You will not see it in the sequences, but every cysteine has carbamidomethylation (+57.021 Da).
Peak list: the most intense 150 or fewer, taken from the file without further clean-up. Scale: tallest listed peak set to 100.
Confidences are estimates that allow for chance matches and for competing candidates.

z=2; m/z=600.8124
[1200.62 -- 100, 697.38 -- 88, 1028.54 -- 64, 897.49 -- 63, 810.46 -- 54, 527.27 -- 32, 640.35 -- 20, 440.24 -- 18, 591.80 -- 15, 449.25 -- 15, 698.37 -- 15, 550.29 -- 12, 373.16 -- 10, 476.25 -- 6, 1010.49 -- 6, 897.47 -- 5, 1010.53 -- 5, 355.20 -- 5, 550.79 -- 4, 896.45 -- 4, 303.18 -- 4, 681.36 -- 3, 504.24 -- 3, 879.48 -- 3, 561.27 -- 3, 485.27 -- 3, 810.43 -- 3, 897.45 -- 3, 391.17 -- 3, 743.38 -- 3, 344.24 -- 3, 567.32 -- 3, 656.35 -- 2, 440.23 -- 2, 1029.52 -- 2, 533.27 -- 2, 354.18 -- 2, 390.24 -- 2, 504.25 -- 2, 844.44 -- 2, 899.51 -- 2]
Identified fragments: 303.18 y2, 440.24 y3, 527.27 y4, 640.35 y5, 697.38 y6, 810.46 y7, 897.49 y8, 449.25 y8^2, 1028.54 y9, 550.29 y10^2, 391.17 b4, 504.24 b5, 561.27 b6, 879.48 y8-18, 1010.53 y9-18, 373.16 b4-18, 656.35 b7-18, 743.38 b8-18, 476.25 a5, 591.80 precursor-18^2, 1200.62 precursor, 550.79 y10^2 M+1
Best hit: TAMSLGLSHQR [0.99]
Modifications: none
Chemical formula: C49H85N17O16S
Error: +1.8 ppm
Backbone bonds with an ion: 9 of 10
Observed mass: 1199.610 Da

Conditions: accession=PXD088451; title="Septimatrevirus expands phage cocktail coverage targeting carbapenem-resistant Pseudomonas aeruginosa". Digestion: trypsin. Analysis was carried out on timsTOF HT.